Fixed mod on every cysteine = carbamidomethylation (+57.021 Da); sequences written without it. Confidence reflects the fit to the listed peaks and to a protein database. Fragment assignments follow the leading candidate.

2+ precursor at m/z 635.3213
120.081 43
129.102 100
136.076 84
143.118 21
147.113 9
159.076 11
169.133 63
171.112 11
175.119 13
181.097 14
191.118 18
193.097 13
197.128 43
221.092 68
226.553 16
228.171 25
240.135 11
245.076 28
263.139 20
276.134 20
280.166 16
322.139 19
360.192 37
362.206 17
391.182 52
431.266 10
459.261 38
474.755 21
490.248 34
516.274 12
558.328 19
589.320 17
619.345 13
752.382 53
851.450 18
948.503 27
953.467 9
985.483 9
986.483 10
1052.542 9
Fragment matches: 391.182 (y(3) +KED), 490.248 (y(4) +V), 589.320 (y(5) +V), 752.382 (y(6) +Y), 851.450 (y(7) +V), 948.503 (y(8) +P), 474.755 (y(8)++), 221.092 (b(2) +YG), 322.139 (b(3) +T), 245.076 (y(2)-H2O), 516.274 (y(9)-H2O++), 193.097 (a(2)), 159.076 (int GT), 169.133 (int PV-CO), 197.128 (int PV), 228.171 (int VK), 263.139 (int VY), 360.192 (int PVY), 362.206 (int VYV), 459.261 (int PVYV), 558.328 (int PVYVV), 136.076 (immonium Y)
Putative IDs:
* YGTPVYVVKED	0.99
Chemical formula: C59H88N12O19
Precursor error: -0.6 ppm
Intensity explained: 67%
Cleavages seen: 7 of 10
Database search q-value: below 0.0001
Taxon: Fervidobacterium pennivorans
Order not fixed by the main ion series: Y1-G2, K9-D11

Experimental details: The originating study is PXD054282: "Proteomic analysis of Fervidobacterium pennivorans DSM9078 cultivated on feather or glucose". The sample derives from Fervidobacterium pennivorans DSM 9078. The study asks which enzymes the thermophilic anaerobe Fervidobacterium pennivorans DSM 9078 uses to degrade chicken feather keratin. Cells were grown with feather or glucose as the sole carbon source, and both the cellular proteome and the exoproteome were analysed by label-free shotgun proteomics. Sample conditions: strain: DSM 9078; genome: CP003260. enzyme=trypsin. MS used: Orbitrap Exploris 480.